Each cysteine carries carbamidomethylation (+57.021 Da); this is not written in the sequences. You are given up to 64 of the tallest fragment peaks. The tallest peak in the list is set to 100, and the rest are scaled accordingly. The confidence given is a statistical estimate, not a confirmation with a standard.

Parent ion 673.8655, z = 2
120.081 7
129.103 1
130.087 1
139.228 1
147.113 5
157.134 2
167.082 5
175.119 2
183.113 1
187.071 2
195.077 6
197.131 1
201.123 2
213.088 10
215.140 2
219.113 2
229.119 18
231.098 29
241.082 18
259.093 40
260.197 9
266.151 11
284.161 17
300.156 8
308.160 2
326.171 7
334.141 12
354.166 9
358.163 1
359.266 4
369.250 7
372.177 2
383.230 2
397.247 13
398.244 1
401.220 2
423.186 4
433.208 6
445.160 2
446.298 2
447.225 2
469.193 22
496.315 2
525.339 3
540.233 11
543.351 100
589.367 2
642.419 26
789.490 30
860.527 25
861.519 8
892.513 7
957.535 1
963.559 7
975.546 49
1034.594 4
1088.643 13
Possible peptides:
  EEIDAFVPSVIK	high
Mods: none
Formula: C62H99N13O20
Calculated monoisotopic mass: 1345.7129 Da
Bonds covered: 10 of 11
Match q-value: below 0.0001
Source protein: Sugar ABC transporter, periplasmic sugar-binding protein (BruAb1_0230, Q57FE7)
Organism: Brucella abortus
Order taken from the database: none
Fragment ions:
120.081 7 immonium F
129.103 1 y_1-H2O
130.087 1 y_1-NH3
139.228 1 none
147.113 5 y_1
157.134 2 none
167.082 5 none
175.119 2 none
183.113 1 none
187.071 2 internal DA
195.077 6 none
197.131 1 internal VP
201.123 2 internal ID-CO
213.088 10 none
215.140 2 none
219.113 2 internal AF
229.119 18 internal ID
231.098 29 a_2
241.082 18 b_2-H2O
259.093 40 b_2
260.197 9 y_2
266.151 11 internal VPS-H2O
284.161 17 internal VPS
300.156 8 internal IDA
308.160 2 none
326.171 7 none
334.141 12 internal DAF
354.166 9 b_3-H2O
358.163 1 internal EID
359.266 4 y_3
369.250 7 none
372.177 2 b_3
383.230 2 internal VPSV
397.247 13 internal PSVI
398.244 1 none
401.220 2 none
423.186 4 none
433.208 6 internal DAFV
445.160 2 none
446.298 2 y_4
447.225 2 internal IDAF
469.193 22 b_4-H2O
496.315 2 none
525.339 3 y_5-H2O
540.233 11 b_5-H2O
543.351 100 y_5
589.367 2 none
642.419 26 y_6
789.490 30 y_7
860.527 25 y_8
861.519 8 none
892.513 7 none
957.535 1 y_9-H2O
963.559 7 none
975.546 49 y_9
1034.594 4 none
1088.643 13 y_10

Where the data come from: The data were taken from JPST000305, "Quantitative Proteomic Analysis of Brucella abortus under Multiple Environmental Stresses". Sample origin: Brucella abortus. Sample conditions: strain: 104-M; material: cells. Digestion of the proteins employed trypsin. The measurements were made on Q Exactive.